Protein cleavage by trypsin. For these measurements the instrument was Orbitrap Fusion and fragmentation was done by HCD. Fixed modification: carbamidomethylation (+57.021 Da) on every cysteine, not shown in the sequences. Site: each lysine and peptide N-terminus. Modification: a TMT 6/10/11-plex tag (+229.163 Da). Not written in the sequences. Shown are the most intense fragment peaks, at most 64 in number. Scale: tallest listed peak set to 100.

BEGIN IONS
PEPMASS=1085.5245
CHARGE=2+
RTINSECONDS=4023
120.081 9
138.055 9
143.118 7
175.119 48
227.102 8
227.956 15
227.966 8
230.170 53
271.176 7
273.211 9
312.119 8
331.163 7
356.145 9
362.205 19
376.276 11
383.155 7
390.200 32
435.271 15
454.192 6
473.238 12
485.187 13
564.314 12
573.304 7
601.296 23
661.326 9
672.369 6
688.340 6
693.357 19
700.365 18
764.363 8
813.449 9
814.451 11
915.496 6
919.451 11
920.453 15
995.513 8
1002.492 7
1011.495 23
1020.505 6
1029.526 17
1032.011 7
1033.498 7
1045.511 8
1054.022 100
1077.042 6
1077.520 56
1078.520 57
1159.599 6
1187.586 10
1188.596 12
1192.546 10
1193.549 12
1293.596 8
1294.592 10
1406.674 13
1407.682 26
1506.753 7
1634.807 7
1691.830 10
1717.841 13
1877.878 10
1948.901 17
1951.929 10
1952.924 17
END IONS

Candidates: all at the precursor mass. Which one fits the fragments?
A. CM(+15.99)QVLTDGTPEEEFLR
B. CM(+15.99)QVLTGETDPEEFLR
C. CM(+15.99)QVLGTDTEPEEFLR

A fits best. A count of matched b and y ions gives 12 for A, 9 for B and 10 for C.

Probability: 99%
Annotated peaks: 120.081 imm F, 175.119 y1, 230.170 tag ion, 271.176 y2-NH3, 356.145 internal-PEE, 362.205 a1, 390.200 b1, 435.271 y3, 473.238 b2-CH4SO, 485.187 internal-PEEE, 564.314 y4, 601.296 b3-CH4SO, 693.357 y5, 700.365 b4-CH4SO, 764.363 b4, 813.449 b5-CH4SO, 919.451 y7, 1002.492 y8-H2O, 1020.505 y8, 1029.526 b7-CH4SO, 1077.520 y9, 1078.520 y9 13C, 1187.586 b9-CH4SO, 1188.596 b9-CH4SO 13C, 1192.546 y10, 1193.549 y10 13C, 1293.596 y11, 1294.592 y11 13C, 1406.674 y12